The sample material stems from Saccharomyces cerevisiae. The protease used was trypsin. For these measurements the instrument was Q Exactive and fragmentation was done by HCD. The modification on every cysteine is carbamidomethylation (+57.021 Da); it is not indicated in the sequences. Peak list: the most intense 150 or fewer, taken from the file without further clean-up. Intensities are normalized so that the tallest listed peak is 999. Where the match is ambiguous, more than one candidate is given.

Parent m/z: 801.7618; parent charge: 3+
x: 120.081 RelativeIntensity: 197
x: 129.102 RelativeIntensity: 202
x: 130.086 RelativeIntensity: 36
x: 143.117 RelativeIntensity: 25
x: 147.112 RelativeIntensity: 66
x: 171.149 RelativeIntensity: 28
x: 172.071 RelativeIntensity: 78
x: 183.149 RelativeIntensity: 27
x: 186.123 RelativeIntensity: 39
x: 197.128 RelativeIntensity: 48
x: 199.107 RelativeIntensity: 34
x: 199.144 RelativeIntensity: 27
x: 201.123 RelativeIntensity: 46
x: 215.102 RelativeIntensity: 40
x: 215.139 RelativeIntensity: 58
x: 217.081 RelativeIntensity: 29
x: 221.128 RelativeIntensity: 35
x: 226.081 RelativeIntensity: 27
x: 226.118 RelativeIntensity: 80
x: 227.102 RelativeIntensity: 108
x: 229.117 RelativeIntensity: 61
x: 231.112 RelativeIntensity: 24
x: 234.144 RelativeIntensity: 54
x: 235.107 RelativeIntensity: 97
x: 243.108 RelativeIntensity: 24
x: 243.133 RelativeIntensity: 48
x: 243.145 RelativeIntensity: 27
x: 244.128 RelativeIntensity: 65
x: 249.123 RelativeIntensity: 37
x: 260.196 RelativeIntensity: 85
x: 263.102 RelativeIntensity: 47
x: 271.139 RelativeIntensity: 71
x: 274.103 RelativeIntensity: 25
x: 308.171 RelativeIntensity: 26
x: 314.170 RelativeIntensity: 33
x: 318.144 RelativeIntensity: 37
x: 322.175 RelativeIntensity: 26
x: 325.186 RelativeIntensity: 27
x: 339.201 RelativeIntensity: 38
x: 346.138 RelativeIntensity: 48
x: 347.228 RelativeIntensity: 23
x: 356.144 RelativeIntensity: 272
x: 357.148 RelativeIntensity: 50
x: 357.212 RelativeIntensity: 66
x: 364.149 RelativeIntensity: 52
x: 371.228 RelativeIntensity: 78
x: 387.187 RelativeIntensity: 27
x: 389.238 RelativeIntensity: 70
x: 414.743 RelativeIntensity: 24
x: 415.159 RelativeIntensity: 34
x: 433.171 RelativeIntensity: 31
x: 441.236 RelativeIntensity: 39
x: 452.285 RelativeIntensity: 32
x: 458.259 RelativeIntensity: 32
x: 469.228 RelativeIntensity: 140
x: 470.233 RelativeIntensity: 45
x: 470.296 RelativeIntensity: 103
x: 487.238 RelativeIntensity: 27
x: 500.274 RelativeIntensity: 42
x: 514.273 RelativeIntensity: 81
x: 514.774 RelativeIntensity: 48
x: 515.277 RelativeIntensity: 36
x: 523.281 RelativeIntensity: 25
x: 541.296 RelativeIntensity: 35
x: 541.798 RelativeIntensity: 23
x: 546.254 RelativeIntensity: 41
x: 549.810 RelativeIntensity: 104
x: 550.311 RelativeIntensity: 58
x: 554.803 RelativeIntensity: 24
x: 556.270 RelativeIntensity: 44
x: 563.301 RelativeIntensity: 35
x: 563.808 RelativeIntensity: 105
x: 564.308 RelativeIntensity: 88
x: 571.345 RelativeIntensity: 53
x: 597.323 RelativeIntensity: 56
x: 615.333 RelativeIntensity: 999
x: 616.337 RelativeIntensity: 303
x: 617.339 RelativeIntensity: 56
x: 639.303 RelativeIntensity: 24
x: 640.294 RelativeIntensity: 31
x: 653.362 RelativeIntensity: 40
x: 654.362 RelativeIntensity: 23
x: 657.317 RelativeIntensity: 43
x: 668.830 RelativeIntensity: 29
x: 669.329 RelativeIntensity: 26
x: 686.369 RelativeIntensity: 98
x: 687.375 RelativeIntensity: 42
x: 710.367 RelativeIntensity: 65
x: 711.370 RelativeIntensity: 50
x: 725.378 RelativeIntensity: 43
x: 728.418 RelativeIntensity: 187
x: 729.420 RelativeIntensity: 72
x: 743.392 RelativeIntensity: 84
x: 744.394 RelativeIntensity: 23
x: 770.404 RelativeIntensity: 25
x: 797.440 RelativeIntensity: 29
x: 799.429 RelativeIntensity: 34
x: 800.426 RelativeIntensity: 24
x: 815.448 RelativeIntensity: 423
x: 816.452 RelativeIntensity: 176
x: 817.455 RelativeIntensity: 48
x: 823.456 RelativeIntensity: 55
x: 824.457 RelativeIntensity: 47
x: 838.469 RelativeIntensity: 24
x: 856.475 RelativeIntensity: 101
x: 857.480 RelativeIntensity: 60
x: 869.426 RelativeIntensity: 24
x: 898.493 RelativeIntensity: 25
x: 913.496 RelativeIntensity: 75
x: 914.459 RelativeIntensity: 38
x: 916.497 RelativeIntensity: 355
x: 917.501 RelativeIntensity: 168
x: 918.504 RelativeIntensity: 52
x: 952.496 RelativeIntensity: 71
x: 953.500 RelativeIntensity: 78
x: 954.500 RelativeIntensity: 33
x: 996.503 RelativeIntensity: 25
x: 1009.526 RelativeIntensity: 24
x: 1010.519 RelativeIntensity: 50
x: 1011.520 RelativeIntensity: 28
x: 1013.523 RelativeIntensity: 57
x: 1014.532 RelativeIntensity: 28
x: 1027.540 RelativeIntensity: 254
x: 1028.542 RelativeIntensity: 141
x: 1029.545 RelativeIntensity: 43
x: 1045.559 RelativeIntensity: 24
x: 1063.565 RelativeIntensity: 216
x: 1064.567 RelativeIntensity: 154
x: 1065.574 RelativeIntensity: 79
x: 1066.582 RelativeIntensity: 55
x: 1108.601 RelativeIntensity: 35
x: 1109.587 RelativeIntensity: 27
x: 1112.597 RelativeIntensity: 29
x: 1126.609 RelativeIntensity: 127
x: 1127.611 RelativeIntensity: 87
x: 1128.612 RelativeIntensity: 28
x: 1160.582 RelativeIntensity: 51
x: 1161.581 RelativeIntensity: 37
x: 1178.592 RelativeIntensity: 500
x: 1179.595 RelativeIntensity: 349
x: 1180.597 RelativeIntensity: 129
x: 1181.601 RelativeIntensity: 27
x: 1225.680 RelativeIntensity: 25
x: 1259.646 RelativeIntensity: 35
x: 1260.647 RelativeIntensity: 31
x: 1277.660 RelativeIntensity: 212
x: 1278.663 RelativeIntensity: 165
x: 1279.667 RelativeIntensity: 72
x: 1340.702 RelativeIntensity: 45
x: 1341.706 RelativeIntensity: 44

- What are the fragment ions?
  y1+ 147.112
y2+ 260.196
y3+ 389.238
y5+ 615.333
y5++ 308.171
y6+ 728.418
y7+ 815.448
y8+ 916.497
y9+ 1063.565
y10+ 1178.592
y11+ 1277.660
b2+ 229.117
b3+ 357.212
b4+ 470.296
b5+ 571.345
b6+ 686.369
b7+ 743.392
b8+ 856.475
b9+ 913.496
b10+ 1027.540
b10++ 514.273
b11+ 1126.609
b11++ 563.808
b12+ 1225.680
b13+ 1340.702
y1-H2O+ 129.102
y1-NH3+ 130.086
y3-H2O+ 371.228
y4-H2O+ 500.274
y5-H2O+ 597.323
y7-H2O+ 797.440
y8-H2O+ 898.493
y9-H2O+ 1045.559
y9-H2O++ 523.281
y10-H2O+ 1160.582
y11-H2O+ 1259.646
b3-H2O+ 339.201
b4-H2O+ 452.285
b7-H2O+ 725.378
b8-H2O+ 838.469
b10-H2O+ 1009.526
b10-NH3+ 1010.519
b11-H2O+ 1108.601
b11-NH3+ 1109.587
b11-H2O++ 554.803
a2+ 201.123
internal VV-CO 171.149
internal GN 172.071
internal IT-H2O 197.128
internal PE-CO 199.107
internal VV 199.144
internal VD 215.102
internal IT 215.139
internal TD 217.081
internal FT-CO 221.128
internal PE 227.102
internal FT-H2O 231.112
internal DF-CO 235.107
internal EL 243.133
internal DK 244.128
internal FT 249.123
internal DF 263.102
internal GNV 271.139
internal TDG 274.103
internal VVD 314.170
internal DFT-H2O 346.138
internal PEE 356.144
internal DFT 364.149
internal ITDG 387.187
internal DKIT 458.259
internal LPEE 469.228
imm(F) 120.081
internal PEE M+1 357.148
internal LPEE M+1 470.233
b10++ M+1 514.774
b10++ M+2 515.277
b11++ M+1 564.308
y5+ M+1 616.337
y5+ M+2 617.339
b6+ M+1 687.375
y6+ M+1 729.420
b7+ M+1 744.394
y7+ M+1 816.452
y7+ M+2 817.455
b8+ M+1 857.480
y8+ M+1 917.501
y8+ M+2 918.504
b10-NH3+ M+1 1011.520
b10+ M+1 1028.542
b10+ M+2 1029.545
y9+ M+1 1064.567
y9+ M+2 1065.574
y9+ M+3 1066.582
b11+ M+1 1127.611
b11+ M+2 1128.612
y10-H2O+ M+1 1161.581
y10+ M+1 1179.595
y10+ M+2 1180.597
y10+ M+3 1181.601
y11-H2O+ M+1 1260.647
y11+ M+1 1278.663
y11+ M+2 1279.667
b13+ M+1 1341.706

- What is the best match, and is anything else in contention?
  IDKITDGLGNVVDFTSLPEELK
Estimated probability: 0.99

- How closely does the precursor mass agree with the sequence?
  A theoretical m/z of 801.7600 puts the error at +2.3 ppm.